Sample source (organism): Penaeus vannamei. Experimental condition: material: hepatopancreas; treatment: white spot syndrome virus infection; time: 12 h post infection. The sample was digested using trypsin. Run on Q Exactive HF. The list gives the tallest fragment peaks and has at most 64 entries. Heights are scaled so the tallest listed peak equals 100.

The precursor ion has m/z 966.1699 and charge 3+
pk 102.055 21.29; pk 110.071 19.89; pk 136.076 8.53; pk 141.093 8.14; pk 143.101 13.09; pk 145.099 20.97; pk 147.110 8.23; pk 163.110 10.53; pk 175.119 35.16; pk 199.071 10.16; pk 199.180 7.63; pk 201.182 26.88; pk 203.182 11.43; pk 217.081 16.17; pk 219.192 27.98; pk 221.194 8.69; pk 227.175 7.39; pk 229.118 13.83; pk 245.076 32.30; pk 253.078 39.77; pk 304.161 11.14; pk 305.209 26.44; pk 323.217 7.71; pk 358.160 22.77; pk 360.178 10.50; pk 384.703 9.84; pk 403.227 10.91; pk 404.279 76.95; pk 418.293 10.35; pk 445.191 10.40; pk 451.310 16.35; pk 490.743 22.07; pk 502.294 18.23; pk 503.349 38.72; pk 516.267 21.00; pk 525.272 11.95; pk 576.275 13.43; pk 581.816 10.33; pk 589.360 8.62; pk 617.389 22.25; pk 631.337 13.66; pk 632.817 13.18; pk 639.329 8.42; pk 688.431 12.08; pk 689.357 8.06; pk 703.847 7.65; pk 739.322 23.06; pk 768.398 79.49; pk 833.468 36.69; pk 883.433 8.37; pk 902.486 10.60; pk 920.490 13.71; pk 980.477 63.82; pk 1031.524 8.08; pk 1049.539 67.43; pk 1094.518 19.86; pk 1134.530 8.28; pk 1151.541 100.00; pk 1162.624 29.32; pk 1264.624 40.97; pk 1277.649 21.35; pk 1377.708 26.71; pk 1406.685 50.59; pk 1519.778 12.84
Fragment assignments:
y1: 175.12
y2: 304.16
y3: 403.23
y4: 502.29
y5: 631.34
y6: 768.40
y6++: 384.70
y7: 883.43
y8: 980.48
y8++: 490.74
y9: 1094.52
y10: 1151.54
y10++: 576.28
y11: 1264.62
y11++: 632.82
y12: 1377.71
y12++: 689.36
b1: 404.28
b2: 503.35
b3: 617.39
b5: 833.47
b6: 920.49
b7: 1049.54
b8: 1162.62
b9: 1277.65
b10: 1406.69
b11: 1519.78
b6-H2O: 902.49
b7-H2O: 1031.52
int. SE-H2O: 199.07
int. IL-CO: 199.18
int. SE: 217.08
int. IL: 227.18
int. ID: 229.12
int. DE: 245.08
int. EID: 358.16
int. SEID: 445.19
imm E: 102.06
imm H: 110.07
tag ion: 305.21
Peptide: (itraq8)-VVNSESEIDEILIGNPDHEVVER
Estimated confidence: secure
Backbone bonds with an ion: 21 of 22
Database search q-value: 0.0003
Protein match: Smoothelin domain-containing protein (C7M84_000069, A0A3R7PSG3)
Location: 436-458
Neutral mass: 2895.488 Da